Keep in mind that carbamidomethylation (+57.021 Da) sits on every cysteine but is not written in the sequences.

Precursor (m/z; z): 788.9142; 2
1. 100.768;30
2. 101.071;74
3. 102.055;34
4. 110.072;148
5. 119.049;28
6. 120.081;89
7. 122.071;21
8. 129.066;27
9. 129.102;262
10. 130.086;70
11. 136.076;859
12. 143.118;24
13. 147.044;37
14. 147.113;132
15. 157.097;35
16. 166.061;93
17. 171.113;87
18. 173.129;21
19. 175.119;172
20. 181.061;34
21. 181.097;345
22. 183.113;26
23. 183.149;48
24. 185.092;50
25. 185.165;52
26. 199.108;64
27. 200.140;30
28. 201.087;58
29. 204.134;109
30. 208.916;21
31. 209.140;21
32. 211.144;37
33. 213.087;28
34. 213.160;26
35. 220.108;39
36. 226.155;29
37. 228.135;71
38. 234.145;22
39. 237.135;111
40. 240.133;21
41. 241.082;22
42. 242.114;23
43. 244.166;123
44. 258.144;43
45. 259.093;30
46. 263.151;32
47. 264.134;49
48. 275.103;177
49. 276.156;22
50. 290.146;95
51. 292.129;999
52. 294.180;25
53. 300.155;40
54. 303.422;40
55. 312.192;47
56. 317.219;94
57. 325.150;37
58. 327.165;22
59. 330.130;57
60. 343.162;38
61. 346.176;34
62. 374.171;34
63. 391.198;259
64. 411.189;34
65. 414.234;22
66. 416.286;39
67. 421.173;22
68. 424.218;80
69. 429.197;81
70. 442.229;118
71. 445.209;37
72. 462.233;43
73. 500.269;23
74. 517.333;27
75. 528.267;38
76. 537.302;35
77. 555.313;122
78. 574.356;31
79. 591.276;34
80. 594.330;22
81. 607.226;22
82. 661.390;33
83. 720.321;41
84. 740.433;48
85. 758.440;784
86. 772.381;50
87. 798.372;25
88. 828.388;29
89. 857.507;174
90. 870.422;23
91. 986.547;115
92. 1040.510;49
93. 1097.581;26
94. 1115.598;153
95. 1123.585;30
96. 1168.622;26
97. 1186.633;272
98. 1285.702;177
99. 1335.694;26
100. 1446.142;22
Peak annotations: 147.113 y1+ +K; 204.134 y2+ +G; 317.219 y3+ +I; 416.286 y4+ +V; 517.333 y5+ +T; 574.356 y6+ +G; 661.390 y7+ +S; 758.440 y8+ +P; 857.507 y9+ +V; 986.547 y10+ +E; 1115.598 y11+ +E; 1186.633 y12+ +A; 1285.702 y13+ +V; 292.129 b2+ +YQ; 391.198 b3+ +V; 462.233 b4+ +A; 591.276 b5+ +E; 720.321 b6+ +E; 129.102 y1-H2O+; 130.086 y1-NH3+; 740.433 y8-H2O+; 1097.581 y11-H2O+; 1168.622 y12-H2O+; 275.103 b2-NH3+; 374.171 b3-NH3+; 445.209 b4-NH3+; 264.134 a2+; 143.118 internal VA-CO; 157.097 internal PS-CO; 171.113 internal VA; 185.092 internal PS; 185.165 internal VI-CO; 200.140 internal QV-CO; 201.087 internal AE; 213.160 internal VI; 228.135 internal QV; 240.133 internal GTV-H2O; 241.082 internal EE-H2O; 242.114 internal PSG; 258.144 internal GTV; 259.093 internal EE; 300.155 internal VAE; 330.130 internal AEE; 343.162 internal PSGT; 429.197 internal VAEE; 442.229 internal PSGTV; 555.313 internal PSGTVI; 101.071 imm Q; 102.055 imm E; 136.076 imm Y
Suggested sequence: YQVAEEVPSGTVIGK
Reliability: confident
Modified residues: none
Chemical formula: C70H113N17O24
Calculated monoisotopic mass: 1575.8144 Da
Explained intensity: 71%
Bonds covered: 13 of 14
Observed mass: 1575.814 Da
Residues the ladder does not order: Y1-Q2

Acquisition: Proteolytic enzyme: trypsin. Measured on Q Exactive HF-X.